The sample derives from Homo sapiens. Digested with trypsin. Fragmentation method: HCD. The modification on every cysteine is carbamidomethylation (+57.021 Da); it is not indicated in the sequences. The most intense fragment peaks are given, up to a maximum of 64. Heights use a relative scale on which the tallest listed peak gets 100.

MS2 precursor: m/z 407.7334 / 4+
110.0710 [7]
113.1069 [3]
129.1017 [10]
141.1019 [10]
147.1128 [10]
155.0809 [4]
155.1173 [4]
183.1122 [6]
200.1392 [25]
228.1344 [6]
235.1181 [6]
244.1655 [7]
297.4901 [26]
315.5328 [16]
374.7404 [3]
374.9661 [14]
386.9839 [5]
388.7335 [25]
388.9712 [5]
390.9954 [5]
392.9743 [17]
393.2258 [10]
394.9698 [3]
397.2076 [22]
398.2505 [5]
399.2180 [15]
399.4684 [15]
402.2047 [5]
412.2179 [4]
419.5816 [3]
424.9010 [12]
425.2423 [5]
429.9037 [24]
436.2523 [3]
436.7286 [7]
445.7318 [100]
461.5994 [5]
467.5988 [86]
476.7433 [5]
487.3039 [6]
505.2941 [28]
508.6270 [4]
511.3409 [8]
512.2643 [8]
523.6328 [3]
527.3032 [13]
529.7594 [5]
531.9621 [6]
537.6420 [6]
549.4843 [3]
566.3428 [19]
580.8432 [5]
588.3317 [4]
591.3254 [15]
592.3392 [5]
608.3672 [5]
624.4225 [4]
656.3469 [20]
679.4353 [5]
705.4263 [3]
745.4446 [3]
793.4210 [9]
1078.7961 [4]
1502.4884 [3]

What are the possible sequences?
NLIRAGIPHEHRSK [high, 99%]

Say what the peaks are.
445.7318 y7 2+; 467.5988 y12 3+; 505.2941 y13 3+; 297.4901 y7 3+; 200.1392 a2; 429.9037 y11 3+; 397.2076 y6 2+; 656.3469 y5; 527.3032 y4; 129.1017 y1-H2O; 147.1128 y1; 110.0710 Imm-H; 436.7286 y7-H2O 2+; 235.1181 internal-PH; 228.1344 b2; 398.2505 internal-IRAG

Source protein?
TBC1 domain family member 2B (TBC1D2B, Q9UPU7), residues 657 to 670.

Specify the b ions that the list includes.
b2.

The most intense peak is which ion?
The peak at m/z 445.7318 comes from y7 2+, that is, the last 7 residues (PHEHRSK), charge 2+.

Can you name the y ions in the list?
y1, y4, y5, y6, y7, y11, y12 and y13.